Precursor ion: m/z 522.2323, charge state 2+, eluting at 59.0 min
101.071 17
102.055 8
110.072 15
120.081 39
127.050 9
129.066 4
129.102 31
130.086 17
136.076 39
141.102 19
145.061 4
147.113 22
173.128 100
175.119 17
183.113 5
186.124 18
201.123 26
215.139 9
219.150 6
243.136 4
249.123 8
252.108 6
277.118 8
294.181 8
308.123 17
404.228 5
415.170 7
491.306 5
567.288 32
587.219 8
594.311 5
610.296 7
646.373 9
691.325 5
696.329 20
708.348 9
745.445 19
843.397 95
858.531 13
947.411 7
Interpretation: D(cam)YNHYFK (35%); or (cam)-DYNHYFK (35%)
The doubt is over which residue is modified.
Measured neutral mass: 1042.450 Da
Fragment annotation (top candidate):
imm F 120.08
imm Y 136.08
y1-H2O 129.10
y1 147.11
y1-NH3 130.09
a2 308.12
imm H 110.07
y5 708.35
y2 294.18
b4 587.22
internal YNH 415.17
y4 594.31
y5-NH3 691.33
a1 145.06

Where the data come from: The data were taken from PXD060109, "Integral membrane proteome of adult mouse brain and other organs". This one is from Mus musculus. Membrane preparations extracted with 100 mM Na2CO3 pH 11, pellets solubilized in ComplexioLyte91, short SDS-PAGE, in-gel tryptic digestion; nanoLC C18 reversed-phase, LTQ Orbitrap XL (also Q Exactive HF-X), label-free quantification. Experimental condition: genotype: wild type; material: bladder; extract: integral membrane fraction (carbonate-extracted); time: adult. Proteins were cut into peptides with trypsin.